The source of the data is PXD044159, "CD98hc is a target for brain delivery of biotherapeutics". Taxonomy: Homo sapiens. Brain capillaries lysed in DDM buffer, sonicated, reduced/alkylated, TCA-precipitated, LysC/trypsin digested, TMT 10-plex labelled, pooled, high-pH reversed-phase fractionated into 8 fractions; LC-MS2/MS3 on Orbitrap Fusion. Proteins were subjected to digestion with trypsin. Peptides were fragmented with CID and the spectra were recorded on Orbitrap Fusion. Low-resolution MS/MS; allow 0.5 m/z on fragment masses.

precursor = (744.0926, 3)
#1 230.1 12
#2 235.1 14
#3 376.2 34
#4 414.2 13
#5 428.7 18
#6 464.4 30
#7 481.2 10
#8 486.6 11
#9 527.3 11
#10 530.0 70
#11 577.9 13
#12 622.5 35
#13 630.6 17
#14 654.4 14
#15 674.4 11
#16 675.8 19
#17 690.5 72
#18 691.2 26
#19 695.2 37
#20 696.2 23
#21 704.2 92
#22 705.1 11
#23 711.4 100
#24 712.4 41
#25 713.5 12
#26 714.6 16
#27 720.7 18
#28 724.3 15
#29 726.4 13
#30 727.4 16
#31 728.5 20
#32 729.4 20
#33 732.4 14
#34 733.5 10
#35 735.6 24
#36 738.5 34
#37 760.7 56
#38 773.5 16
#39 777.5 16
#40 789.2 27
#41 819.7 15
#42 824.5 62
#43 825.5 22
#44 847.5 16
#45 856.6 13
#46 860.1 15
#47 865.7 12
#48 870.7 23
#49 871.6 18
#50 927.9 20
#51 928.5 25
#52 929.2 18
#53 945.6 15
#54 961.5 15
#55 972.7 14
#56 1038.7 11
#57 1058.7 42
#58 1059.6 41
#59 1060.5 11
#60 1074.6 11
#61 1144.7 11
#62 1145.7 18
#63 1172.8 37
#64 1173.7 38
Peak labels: 376.2 y1 +K[TMT6plex], 654.4 y3 +YD, 711.4 y4 +G, 824.5 y5 +I, 961.5 y6 +H, 729.4 y11^2, 674.4 b4, 773.5 b5 +V, 945.6 b7 +TA, 530.0 b8^2 +L, 1172.8 b9 +N, 704.2 b11^2 +PH, 760.7 b12^2 +I, 789.2 b13^2 +G, 870.7 b14^2 +Y, 927.9 b15^2 +D, 856.6 b6-H2O, 577.9 b9-H2O^2 or y8-H2O^2, 1058.7 y7 or b8, 712.4 y4 13C, 825.5 y5 13C
Best hit: [TMT6plex]-SLMLVTALNPHIGYDK[TMT6plex] [firm]
Chemical formula: C96[13C]8H170N22[15N]2O27S | Calculated mass: 2229.2597 Da | Share of listed intensity explained: 47% | Cleavages seen: 11 of 15 | Species: Homo sapiens | Cleavage: one end was not made by the enzyme